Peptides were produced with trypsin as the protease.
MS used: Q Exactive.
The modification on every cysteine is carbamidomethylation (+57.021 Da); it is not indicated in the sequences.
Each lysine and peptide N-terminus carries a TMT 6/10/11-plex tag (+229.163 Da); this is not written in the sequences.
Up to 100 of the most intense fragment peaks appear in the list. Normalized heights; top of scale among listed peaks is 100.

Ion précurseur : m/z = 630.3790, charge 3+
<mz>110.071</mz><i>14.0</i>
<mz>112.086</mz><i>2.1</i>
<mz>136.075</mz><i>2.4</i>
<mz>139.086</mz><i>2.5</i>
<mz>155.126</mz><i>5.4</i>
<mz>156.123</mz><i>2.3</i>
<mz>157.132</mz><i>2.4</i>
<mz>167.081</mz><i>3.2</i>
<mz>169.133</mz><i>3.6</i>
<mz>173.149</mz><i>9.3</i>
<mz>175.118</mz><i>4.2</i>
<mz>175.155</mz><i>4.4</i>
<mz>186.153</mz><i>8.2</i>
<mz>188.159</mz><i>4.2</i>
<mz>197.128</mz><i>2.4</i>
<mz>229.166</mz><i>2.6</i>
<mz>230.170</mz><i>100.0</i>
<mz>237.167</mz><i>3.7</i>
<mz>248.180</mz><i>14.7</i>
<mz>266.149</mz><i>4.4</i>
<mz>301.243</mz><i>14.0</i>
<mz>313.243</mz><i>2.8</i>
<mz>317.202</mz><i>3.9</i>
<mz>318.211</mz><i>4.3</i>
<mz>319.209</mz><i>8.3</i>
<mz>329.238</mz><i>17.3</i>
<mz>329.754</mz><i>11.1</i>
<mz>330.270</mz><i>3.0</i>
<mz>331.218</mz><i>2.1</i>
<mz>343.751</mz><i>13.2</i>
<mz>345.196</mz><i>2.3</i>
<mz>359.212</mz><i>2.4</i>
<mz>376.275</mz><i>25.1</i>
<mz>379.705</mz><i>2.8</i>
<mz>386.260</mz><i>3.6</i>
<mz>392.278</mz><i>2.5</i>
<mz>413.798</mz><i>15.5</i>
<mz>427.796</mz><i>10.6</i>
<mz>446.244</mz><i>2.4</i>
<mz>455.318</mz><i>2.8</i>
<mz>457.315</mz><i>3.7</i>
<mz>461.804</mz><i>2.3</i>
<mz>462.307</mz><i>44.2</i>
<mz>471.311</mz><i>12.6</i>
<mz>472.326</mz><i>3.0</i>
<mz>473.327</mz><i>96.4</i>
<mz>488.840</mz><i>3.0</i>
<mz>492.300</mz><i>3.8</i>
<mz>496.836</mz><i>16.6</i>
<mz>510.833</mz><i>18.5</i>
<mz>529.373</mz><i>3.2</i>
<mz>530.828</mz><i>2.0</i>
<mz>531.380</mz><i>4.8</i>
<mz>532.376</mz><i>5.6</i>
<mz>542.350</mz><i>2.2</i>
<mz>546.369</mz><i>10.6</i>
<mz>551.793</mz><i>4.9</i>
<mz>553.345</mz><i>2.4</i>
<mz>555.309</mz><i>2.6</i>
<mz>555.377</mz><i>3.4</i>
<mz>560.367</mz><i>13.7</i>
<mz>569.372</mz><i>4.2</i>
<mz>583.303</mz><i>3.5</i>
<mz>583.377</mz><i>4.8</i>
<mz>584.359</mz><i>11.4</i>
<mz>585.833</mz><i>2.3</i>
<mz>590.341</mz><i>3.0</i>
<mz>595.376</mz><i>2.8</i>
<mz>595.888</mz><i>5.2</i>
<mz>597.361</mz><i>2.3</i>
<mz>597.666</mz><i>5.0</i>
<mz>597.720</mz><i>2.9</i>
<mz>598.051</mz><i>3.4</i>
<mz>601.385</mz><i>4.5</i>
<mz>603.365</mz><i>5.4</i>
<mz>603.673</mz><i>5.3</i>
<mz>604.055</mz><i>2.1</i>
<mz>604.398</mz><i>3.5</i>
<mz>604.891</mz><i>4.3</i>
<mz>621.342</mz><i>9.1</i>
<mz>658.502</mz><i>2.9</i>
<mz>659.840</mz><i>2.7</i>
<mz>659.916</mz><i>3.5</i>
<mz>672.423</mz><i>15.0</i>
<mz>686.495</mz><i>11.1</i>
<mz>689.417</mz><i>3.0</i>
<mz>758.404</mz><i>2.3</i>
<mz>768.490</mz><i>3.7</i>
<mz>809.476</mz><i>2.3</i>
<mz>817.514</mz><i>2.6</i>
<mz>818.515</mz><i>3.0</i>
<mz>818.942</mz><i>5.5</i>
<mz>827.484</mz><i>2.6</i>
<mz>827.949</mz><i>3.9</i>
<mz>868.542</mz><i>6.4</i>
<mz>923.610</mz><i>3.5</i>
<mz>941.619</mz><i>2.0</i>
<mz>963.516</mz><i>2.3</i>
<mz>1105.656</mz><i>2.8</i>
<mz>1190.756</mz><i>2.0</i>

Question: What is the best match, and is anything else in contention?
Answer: VKPAS[+79.9663]PVAQPK
Chance of being right: 99%

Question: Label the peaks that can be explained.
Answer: 376.275 = y1, 473.327 = y2, 237.167 = y2++, 601.385 = y3, 672.423 = y4, 868.542 = y6, 329.238 = b1, 686.495 = b2, 343.751 = b2++, 392.278 = b3++, 427.796 = b4++, 455.318 = y2-H2O, 583.377 = y3-H2O, 584.359 = y3-NH3, 1105.656 = y9-H3PO4, 923.610 = b5-H3PO4, 462.307 = b5-H3PO4++, 510.833 = b6-H3PO4++, 560.367 = b7-H3PO4++, 1190.756 = b8-H3PO4, 595.888 = b8-H3PO4++, 659.916 = b9-H3PO4++, 301.243 = a1, 658.502 = a2, 597.720 = precursor-H3PO4+++, 169.133 = PV-CO internal, 197.128 = PV internal, 230.170 = intact tag, 598.051 = precursor-H3PO4+++ 13C